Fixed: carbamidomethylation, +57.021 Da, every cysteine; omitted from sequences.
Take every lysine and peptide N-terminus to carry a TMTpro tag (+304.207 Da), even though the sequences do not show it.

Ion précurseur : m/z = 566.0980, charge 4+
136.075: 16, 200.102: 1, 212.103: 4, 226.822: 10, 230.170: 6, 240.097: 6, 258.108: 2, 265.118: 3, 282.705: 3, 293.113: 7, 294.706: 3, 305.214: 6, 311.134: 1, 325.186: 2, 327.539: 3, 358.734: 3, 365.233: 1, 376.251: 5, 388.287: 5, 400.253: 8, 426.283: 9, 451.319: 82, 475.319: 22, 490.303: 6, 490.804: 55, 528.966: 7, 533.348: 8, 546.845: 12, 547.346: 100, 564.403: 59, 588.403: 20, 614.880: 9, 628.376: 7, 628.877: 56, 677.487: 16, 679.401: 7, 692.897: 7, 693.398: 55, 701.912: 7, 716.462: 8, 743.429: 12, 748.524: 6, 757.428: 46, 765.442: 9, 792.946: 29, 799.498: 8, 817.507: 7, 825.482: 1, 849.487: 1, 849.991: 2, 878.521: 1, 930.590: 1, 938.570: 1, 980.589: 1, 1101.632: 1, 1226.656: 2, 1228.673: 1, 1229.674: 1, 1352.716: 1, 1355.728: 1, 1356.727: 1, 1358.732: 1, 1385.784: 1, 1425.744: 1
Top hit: NKELYEQALLK
Probability correct: 0.99
Modified residues: only the fixed ones | Mass error: +0.7 ppm | Bond coverage: 9 of 10 | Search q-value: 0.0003 | Protein match: Succinylglutamic semialdehyde dehydrogenase (astD, Q6MRF6) | Residues: 427-437 | Order not shown by the fragments: N1-K2
Annotated peaks:
ion	m/z
b4++	547.346
y1	451.319
y2	564.403
b5++	628.877
b6++	693.398
b3++	490.804
b7++	757.428
b8++	792.946
immonium Y	136.075
y3	677.487
b2++	426.283
internal-YE	293.113
internal-EQ-H2O	240.097
whole tag	305.214
y4	748.524
y2++	282.705
internal-YE-CO	265.118
internal-EQ	258.108
b9++ 13C	849.991
b6	1385.784
b9++	849.487
internal-QA	200.102
Likely also present: AVIQTLANEK [z=3] - b2 475.319, b3 588.403, b4 716.462, y4 765.442, b5 817.507, y5 878.521, b6 930.590

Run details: This one is from Bdellovibrio bacteriovorus HD100. The sample: strain: HD100 and K-12 MG1655; material: cell pellet; genotype: wild type; medium: Ca/HEPES buffer. The protease here was trypsin. The instrument used was Orbitrap Fusion Lumos.